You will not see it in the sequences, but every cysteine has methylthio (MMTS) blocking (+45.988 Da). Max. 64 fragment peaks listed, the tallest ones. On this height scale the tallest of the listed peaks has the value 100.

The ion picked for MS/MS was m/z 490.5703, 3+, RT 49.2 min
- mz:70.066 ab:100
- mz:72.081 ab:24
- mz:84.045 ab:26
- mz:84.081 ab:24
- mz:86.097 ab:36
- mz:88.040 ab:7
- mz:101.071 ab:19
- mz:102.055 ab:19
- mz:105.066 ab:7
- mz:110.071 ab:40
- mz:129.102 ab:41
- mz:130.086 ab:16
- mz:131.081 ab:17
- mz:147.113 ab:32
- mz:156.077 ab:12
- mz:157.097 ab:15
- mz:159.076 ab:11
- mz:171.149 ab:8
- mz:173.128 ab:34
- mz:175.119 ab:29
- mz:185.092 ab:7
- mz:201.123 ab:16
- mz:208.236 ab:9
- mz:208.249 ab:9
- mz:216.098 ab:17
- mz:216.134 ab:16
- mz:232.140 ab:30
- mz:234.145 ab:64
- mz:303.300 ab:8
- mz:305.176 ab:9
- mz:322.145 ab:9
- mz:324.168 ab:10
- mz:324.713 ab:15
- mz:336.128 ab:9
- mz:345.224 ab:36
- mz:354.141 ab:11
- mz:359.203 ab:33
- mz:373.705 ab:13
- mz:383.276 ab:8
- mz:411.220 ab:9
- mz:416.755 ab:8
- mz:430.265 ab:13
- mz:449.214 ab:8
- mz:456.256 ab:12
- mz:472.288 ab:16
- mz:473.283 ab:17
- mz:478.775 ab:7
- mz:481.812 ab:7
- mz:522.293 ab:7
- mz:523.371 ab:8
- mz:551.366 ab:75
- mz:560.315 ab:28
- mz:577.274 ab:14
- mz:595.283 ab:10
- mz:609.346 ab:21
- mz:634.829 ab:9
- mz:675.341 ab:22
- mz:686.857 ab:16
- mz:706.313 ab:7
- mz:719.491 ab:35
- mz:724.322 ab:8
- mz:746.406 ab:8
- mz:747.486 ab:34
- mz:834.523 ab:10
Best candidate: ESHLQEADSQIGR
Certainty: 99%
Monoisotopic mass: 1468.6906 Da
Matched intensity: 31%
Cleavages seen: 9 of 12
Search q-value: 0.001
Source protein: Rho GTPase activating protein 42 (Arhgap42, A0A1L1SSL0)
Location: 157-169
Protein's organism: Mus musculus
Neutral mass: 1468.689 Da
Stretches of unproven order: E1-H3, L4-Q5
Peaks accounted for:
imm. E-H2O 84.045
imm. L/I 86.097
imm. D 88.040
imm. Q 101.071
a1 102.055
imm. H 110.071
y1 175.119
y2 232.140
b3-H2O 336.128
y3 345.224
b3 354.141
b4-H2O 449.214
y4-NH3 456.256
y4 473.283
y5 560.315
b5-H2O 577.274
b5 595.283
y6 675.341
b6-H2O 706.313
b6 724.322

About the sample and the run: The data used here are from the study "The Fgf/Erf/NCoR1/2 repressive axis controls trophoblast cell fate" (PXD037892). Organism: Mus musculus. Conditions of this sample: strain: TSGFP trophoblast stem cell line; material: trophoblast stem cells; genotype: Tbl1x-3xFlag overexpression; treatment: PD0325901; dose: 3 µM; extract: anti-FLAG co-immunoprecipitation of nuclear extract, on-bead digest; method: Q Exactive HF. Proteins were proteolysed with trypsin. The spectra were recorded with HCD fragmentation.